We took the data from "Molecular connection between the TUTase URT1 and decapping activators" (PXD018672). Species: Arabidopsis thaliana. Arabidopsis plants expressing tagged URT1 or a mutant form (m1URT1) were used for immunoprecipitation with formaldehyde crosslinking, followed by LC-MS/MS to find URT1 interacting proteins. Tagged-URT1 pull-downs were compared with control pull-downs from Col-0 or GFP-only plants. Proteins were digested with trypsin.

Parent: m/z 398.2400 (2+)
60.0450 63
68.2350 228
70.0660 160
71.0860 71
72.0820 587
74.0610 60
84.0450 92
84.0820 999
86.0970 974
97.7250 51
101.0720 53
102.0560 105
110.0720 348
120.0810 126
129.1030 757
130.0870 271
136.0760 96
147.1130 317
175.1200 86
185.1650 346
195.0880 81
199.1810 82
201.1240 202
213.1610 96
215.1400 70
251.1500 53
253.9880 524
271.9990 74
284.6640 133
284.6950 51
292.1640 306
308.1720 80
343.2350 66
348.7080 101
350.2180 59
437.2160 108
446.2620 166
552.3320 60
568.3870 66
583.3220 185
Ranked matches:
- VLHGLEK [confident]
Modifications: none | Formula: C36H62N10O10 | Theoretical neutral mass: 794.4650 Da | Error: +0.5 ppm | Explained intensity: 72% | Measured neutral mass: 794.465 Da
Peak identities:
72.0820  immonium V
84.0450  immonium E-H2O
84.0820  immonium K-NH3
86.0970  immonium L/I
102.0560  immonium E
110.0720  immonium H
129.1030  y1-H2O
130.0870  y1-NH3
147.1130  y1
185.1650  a2
195.0880  int(HG)
213.1610  b2
251.1500  int(LH)
292.1640  y5++
308.1720  int(LHG)
348.7080  y6++
350.2180  b3
437.2160  int(HGLE)
446.2620  y4
583.3220  y5